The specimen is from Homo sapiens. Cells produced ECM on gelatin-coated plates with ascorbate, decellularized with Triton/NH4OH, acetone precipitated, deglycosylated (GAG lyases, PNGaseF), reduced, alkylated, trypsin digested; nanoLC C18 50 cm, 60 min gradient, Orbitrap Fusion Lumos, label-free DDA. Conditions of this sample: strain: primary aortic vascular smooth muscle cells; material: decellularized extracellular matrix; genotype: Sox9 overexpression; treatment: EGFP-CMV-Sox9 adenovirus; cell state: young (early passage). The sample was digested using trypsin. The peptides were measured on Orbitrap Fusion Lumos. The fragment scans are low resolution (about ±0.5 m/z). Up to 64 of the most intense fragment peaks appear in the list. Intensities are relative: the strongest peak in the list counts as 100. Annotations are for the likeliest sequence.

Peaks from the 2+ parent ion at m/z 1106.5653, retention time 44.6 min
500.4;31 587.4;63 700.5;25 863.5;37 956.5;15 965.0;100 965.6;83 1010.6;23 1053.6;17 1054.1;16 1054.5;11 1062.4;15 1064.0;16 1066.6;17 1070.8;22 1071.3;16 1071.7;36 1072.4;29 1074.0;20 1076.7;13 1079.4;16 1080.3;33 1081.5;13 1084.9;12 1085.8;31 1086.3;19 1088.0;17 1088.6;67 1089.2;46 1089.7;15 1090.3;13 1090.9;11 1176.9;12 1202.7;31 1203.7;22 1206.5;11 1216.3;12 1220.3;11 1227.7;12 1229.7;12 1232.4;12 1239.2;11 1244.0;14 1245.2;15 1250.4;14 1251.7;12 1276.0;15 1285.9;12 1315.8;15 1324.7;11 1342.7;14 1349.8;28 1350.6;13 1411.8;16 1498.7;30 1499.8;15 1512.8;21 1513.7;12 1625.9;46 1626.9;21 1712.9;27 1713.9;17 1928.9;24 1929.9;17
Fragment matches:
y4: 500.4
y5 +S: 587.4
y6 +L: 700.5
y7 +Y: 863.5
y8 +F: 1010.6
y9 +A: 1081.5
y11 +EN: 1324.7
y12 +S: 1411.8
y13 +S: 1498.7
y17: 1928.9
y17^2+: 965.0
b11: 1202.7
b12 +F: 1349.8
b13 +Y: 1512.8
b14 +L: 1625.9
b15 +S: 1712.9
b11 iso1: 1203.7
b12 iso1: 1350.6
y13 iso1: 1499.8
b13 iso1: 1513.7
b14 iso1: 1626.9
b15 iso1: 1713.9
y17 iso1: 1929.9
Call: [Carbamidomethyl]-LLPSFVSSENAFYLSPDIR
Assignment confidence: likely, 75%
Observed mass: 2211.116 Da